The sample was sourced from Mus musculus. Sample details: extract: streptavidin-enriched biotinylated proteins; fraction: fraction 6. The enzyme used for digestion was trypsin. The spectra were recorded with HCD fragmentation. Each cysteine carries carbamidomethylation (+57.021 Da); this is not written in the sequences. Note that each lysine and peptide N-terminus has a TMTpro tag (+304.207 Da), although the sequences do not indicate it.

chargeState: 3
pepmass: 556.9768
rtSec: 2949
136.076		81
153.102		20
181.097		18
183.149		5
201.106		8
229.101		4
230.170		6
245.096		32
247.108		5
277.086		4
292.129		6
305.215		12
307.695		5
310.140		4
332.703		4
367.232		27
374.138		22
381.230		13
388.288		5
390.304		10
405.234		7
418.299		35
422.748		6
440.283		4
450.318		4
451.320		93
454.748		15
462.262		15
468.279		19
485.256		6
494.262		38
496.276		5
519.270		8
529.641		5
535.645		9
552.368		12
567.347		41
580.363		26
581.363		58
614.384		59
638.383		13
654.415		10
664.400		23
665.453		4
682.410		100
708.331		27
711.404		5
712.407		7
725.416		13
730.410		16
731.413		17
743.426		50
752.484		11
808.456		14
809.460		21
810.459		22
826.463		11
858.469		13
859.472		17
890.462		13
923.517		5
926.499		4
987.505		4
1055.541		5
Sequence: IYTPM[+15.9949]EYK
Confidence: very high
Modifications: oxidation on M5 | Precursor error: -0.2 ppm | Intensity explained: 60% | Backbone bonds with an ion: 7 of 7 | Organism: Mus musculus | Neutral mass: 1667.909 Da | Stretches of unproven order: none
Fragment annotation: 136.076 is imm Y, 245.096 is internal PM[+15.9949], 277.086 is internal M[+15.9949]E, 305.215 is whole tag, 307.695 is y_2^2+, 374.138 is internal PM[+15.9949]E, 390.304 is a_1, 418.299 is b_1, 451.320 is y_1, 462.262 is y_5-CH4SO^2+, 485.256 is y_5-H2O^2+, 494.262 is y_5^2+, 535.645 is precursor-CH4SO^3+, 581.363 is b_2, 614.384 is y_2, 654.415 is a_3, 664.400 is b_3-H2O, 682.410 is b_3, 725.416 is y_3-H2O, 743.426 is y_3, 826.463 is y_4-CH4SO, 890.462 is y_4, 923.517 is y_5-CH4SO, 926.499 is b_5, 1055.541 is b_6